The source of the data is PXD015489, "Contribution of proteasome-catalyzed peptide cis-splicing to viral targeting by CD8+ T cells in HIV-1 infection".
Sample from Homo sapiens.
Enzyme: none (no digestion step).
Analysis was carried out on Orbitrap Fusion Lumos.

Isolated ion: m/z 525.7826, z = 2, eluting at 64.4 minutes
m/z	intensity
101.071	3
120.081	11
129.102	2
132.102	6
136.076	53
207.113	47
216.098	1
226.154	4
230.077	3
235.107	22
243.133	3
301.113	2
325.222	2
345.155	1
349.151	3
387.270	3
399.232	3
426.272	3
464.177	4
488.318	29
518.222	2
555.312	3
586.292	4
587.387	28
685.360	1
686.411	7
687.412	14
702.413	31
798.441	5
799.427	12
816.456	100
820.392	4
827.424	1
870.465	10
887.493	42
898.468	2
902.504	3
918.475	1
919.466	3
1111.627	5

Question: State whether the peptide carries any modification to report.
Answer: No, there is none to report.

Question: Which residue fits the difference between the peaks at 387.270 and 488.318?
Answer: A gap of 101.048 fits threonine (T), residue mass 101.048.

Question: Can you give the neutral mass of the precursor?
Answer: 1049.551 Da, obtained as 2 × (m/z − 1.00728).

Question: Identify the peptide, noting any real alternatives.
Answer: YANDVTRVL
Conf.: 99%

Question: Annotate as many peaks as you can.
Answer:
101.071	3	unassigned
120.081	11	unassigned
129.102	2	unassigned
132.102	6	y1
136.076	53	immonium Y
207.113	47	a2
216.098	1	unassigned
226.154	4	unassigned
230.077	3	internal ND
235.107	22	b2
243.133	3	unassigned
301.113	2	internal AND
325.222	2	unassigned
345.155	1	unassigned
349.151	3	b3
387.270	3	y3
399.232	3	unassigned
426.272	3	unassigned
464.177	4	b4
488.318	29	y4
518.222	2	unassigned
555.312	3	unassigned
586.292	4	unassigned
587.387	28	y5
685.360	1	unassigned
686.411	7	unassigned
687.412	14	unassigned
702.413	31	y6
798.441	5	y7-H2O
799.427	12	y7-NH3
816.456	100	y7
820.392	4	b7
827.424	1	unassigned
870.465	10	y8-NH3
887.493	42	y8
898.468	2	unassigned
902.504	3	unassigned
918.475	1	unassigned
919.466	3	b8
1111.627	5	unassigned

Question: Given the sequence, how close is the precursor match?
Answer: m/z calculated: 525.7826. Resulting error: +0.1 ppm.

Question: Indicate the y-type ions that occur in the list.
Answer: y1, y3, y4, y5, y6, y7 and y8.

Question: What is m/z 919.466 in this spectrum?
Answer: m/z 919.466 = b8; the first 8 residues (YANDVTRV), charge 1+.

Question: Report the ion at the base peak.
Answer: That's y7 at m/z 816.456, in other words the last 7 residues (NDVTRVL), charge 1+.